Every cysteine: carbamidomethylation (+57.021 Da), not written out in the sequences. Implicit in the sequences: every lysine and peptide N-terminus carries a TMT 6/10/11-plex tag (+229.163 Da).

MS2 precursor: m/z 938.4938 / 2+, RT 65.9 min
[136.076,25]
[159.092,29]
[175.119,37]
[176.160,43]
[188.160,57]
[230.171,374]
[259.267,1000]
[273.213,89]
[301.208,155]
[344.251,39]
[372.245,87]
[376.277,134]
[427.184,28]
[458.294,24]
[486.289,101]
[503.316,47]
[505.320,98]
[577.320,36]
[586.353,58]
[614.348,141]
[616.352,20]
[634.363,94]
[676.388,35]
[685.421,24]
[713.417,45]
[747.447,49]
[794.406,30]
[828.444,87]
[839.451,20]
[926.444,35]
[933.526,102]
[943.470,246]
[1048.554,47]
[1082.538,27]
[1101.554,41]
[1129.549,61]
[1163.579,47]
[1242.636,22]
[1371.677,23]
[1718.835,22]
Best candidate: AANQVDDWIEEK
Match confidence: high, 99%
Modifications: only the fixed ones
Calculated monoisotopic mass: 1874.9780 Da
Precursor error: -2.6 ppm
Backbone bonds with an ion: 11 of 11
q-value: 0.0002
Protein: Protein-arginine kinase (mcsB, P37570)
Species: Bacillus subtilis
Ions assigned: 159.092 is immonium W, 230.171 is whole tag, 273.213 is a1, 301.208 is b1, 344.251 is a2, 372.245 is b2, 376.277 is y1, 458.294 is a3, 486.289 is b3, 505.320 is y2, 586.353 is a4, 614.348 is b4, 616.352 is y3-H2O, 634.363 is y3, 685.421 is a5, 713.417 is b5, 747.447 is y4, 828.444 is b6, 926.444 is b7-NH3, 933.526 is y5, 943.470 is b7, 1048.554 is y6, 1101.554 is a8, 1129.549 is b8, 1163.579 is y7, 1242.636 is b9, 1371.677 is b10
Looks chimeric with: AFEVYQDEVVYER (2+), giving 175.119 is y1, 577.320 is b3, 676.388 is b4, 794.406 is y6, 839.451 is b5, 1082.538 is b7

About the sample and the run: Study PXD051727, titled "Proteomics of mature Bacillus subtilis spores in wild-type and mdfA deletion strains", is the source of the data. Material from Bacillus subtilis PY79 was analysed. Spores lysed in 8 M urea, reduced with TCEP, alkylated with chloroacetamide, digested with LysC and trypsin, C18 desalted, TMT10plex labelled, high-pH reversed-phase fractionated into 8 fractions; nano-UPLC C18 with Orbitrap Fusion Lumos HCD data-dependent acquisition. Conditions of this sample: strain: PY79; material: mature spores; extract: high pH reversed-phase peptide fraction; fraction: 1. Proteolysis was carried out with trypsin.